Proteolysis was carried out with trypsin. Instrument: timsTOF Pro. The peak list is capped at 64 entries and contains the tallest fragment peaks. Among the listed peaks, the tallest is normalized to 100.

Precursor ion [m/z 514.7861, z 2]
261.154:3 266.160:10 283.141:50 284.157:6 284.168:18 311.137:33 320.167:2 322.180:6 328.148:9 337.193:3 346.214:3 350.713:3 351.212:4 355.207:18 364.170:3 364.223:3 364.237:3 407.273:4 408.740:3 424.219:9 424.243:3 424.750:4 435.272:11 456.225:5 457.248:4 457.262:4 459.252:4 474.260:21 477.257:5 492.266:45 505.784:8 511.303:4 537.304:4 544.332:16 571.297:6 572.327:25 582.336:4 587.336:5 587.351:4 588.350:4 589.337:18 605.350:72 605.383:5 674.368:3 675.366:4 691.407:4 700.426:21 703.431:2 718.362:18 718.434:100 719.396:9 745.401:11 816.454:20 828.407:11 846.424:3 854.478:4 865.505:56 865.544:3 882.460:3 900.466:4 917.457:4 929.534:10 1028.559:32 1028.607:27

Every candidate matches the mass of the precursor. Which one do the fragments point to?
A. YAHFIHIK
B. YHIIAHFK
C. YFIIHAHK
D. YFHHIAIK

Option C. Totals of matched b and y ions: 2 for A, 2 for B, 12 for C and 4 for D.

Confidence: 99%
Fragment assignments: 718.434 = y6, 605.350 = y5, 865.505 = y7, 283.141 = a2, 492.266 = y4, 311.137 = b2, 1028.559 = precursor, 355.207 = y3, 284.168 = y2, 435.272 = internal-IIHA, 745.401 = b6, 266.160 = y2-H2O, 424.219 = b3, 505.784 = precursor-H2O²⁺, 351.212 = y6-NH3²⁺, 537.304 = b4, 511.303 = internal-FIIH, 674.368 = b5, 882.460 = b7